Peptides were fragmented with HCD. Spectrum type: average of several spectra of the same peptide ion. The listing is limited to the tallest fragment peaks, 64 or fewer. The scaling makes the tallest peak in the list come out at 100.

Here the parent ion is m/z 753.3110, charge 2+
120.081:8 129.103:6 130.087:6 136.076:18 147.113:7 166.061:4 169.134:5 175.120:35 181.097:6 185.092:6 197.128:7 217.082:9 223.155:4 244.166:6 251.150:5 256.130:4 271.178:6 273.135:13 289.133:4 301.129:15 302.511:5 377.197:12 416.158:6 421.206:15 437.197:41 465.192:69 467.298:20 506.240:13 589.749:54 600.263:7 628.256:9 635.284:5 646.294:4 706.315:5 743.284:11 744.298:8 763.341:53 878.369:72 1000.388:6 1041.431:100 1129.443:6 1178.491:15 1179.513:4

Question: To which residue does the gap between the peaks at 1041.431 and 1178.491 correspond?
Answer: The separation is 137.060, consistent with histidine (H) at residue mass 137.059.

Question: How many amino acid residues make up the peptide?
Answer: 13 residues in total.

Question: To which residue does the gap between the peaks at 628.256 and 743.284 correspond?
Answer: A gap of 115.028 fits aspartate (D), residue mass 115.027.

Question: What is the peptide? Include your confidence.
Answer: C(+39.99)AIHYDGAEEAMR (confidence 0.99)

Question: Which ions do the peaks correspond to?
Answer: 1041.431 [y9]; 878.369 [y8]; 465.192 [b4]; 589.749 [y10 2+]; 763.341 [y7]; 437.197 [a4]; 175.120 [y1]; 136.076 [Imm-Y]; 301.129 [int HY]; 1178.491 [y10]; 506.240 [y4]; 273.135 [int HY-CO]; 377.197 [y3]; 743.284 [b6]; 628.256 [b5]; 744.298 [b6 isotope]; 600.263 [a5]; 1000.388 [b9]; 416.158 [int HYD]; 635.284 [y5]; 706.315 [y6]; 251.150 [int IH]; 289.133 [y2-NH3]; 646.294 [y11 2+]; 1179.513 [y10 isotope]; 223.155 [int IH-CO]

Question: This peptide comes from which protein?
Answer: Uroporphyrinogen-III synthase (hemD, P09126), residues 161 to 173.